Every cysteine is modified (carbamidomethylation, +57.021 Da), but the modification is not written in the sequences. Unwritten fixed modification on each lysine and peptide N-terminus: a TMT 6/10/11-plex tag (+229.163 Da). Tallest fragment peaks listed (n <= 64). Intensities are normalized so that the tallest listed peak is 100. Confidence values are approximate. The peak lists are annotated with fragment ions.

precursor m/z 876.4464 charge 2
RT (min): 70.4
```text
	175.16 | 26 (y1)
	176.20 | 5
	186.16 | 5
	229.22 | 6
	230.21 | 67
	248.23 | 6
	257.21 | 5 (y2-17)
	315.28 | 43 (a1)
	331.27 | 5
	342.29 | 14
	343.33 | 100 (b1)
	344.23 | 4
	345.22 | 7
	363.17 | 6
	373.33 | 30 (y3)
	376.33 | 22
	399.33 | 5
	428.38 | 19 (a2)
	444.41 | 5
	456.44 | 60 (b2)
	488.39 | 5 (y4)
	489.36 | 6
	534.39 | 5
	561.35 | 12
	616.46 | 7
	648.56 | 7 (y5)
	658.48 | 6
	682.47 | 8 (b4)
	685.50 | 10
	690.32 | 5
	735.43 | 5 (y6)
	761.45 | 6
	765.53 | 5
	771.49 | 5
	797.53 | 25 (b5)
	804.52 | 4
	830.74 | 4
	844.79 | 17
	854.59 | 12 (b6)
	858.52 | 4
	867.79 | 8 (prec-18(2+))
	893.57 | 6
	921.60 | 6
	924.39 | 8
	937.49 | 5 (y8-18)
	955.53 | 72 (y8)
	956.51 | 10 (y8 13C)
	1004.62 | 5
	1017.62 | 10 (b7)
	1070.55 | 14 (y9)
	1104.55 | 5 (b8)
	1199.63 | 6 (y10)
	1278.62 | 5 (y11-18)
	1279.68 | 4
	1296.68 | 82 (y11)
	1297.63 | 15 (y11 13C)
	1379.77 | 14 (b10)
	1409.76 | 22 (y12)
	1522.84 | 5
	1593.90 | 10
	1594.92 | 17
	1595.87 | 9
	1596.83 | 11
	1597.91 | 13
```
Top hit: LLPEDGYSCDVVR - very high
Mods: only the fixed ones; Formula: C73[13C]4H123N18[15N]O25S; Monoisotopic mass: 1750.8763 Da; Bond coverage: 11 of 12; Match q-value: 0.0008; From protein: Afadin (AFDN, P55196); Precursor neutral mass: 1750.878 Da; Specificity: one end was not made by the enzyme

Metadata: Material from Homo sapiens was analysed. Enzyme used for proteolysis: trypsin. The instrument in this experiment was Orbitrap Fusion; ions were fragmented by HCD. Low-resolution MS/MS; allow 0.5 m/z on fragment masses.